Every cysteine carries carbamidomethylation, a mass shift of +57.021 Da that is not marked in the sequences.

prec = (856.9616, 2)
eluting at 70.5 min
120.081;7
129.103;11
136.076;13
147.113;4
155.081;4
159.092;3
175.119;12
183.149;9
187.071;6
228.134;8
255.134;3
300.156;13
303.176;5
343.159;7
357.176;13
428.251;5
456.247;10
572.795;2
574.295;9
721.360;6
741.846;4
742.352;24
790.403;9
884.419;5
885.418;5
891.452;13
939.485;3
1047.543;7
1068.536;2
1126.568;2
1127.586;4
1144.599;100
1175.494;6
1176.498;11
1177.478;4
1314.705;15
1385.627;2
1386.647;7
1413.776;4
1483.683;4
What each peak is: y11+ 1144.599 | y13+ 1314.705 | b3+ 300.156 | y8+ 891.452 | y1+ 175.119 | b5+ 456.247 | y7+ 790.403 | y10+ 1047.543 | b2+ 187.071 | y2+ 303.176 | a5+ 428.251 | y11-NH3+ 1127.586 | internal PG 155.081 | y14+ 1413.776 | y11++ 572.795 | y11-H2O+ 1126.568
Peptide candidates:
* DAIVGLPGVTGLSTEQR (prob. 99%)
Share of listed intensity explained: 56%
Bond coverage: 10 of 16
Neutral mass: 1711.909 Da

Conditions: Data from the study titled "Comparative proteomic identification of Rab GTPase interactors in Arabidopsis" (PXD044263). Material from Arabidopsis thaliana was analysed. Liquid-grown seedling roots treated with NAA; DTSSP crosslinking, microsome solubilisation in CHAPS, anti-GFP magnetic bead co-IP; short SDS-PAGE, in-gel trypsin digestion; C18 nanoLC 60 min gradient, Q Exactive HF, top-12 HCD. Conditions of this sample: strain: Col-0; material: roots; treatment: naphthyl acetic acid; dose: 5 µM; time: 3 days after treatment (17 days growth); medium: 0.3x Murashige and Skoog, 1% sucrose, liquid; extract: anti-GFP co-immunoprecipitation of crosslinked microsomes. Digestion protease: trypsin.